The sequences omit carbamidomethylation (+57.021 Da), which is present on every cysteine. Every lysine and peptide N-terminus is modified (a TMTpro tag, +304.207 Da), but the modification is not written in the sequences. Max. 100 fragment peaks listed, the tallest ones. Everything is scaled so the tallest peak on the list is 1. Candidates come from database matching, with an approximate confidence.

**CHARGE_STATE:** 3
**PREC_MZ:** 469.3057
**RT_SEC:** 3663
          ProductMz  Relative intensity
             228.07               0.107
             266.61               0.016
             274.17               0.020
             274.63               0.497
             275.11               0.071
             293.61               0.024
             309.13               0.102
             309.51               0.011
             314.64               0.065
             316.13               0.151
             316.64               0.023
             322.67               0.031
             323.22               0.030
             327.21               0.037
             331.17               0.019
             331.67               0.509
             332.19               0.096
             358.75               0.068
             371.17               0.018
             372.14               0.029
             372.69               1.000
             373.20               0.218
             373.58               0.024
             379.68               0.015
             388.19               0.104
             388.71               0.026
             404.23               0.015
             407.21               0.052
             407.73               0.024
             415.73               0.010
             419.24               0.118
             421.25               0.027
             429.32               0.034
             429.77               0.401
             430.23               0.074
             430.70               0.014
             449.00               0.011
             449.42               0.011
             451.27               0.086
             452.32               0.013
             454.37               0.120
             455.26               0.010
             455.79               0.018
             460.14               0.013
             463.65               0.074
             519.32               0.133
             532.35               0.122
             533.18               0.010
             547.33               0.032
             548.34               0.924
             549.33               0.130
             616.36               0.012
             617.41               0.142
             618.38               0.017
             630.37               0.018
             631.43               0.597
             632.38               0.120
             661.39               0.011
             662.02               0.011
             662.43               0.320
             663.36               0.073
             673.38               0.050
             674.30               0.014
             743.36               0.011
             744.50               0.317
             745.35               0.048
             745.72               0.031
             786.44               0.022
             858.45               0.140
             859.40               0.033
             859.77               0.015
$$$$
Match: VQVINPK
Match confidence: 99%
Modified residues: only the fixed ones | Theoretical neutral mass: 1404.8950 Da | Matched intensity: 70% | Backbone bonds with an ion: 5 of 6 | Taxon: Streptomyces formicae | Measured neutral mass: 1404.895 Da | Order not shown by the fragments: V1-Q2
Peak assignments: [(274.63, "y2^2"), (331.67, "y3^2"), (372.69, "b4^2"), (388.19, "y4^2"), (429.77, "b5^2"), (451.27, "y1"), (452.32, "y1 isotope"), (532.35, "b2"), (533.18, "b2 isotope"), (548.34, "y2"), (549.33, "y2 isotope"), (631.43, "b3"), (632.38, "b3 isotope"), (662.43, "y3"), (663.36, "y3 isotope"), (744.50, "b4"), (745.35, "b4 isotope"), (858.45, "b5"), (859.40, "b5 isotope")]

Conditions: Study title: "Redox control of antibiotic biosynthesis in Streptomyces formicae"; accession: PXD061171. Biological source: Streptomyces formicae. Experimental condition: material: whole-cell biomass; medium: SFM agar; time: 5 days growth. Protein cleavage by trypsin. Tandem mass spectra were obtained on Orbitrap Eclipse by means of CID fragmentation. Expect fragment mass errors of up to 0.5 m/z.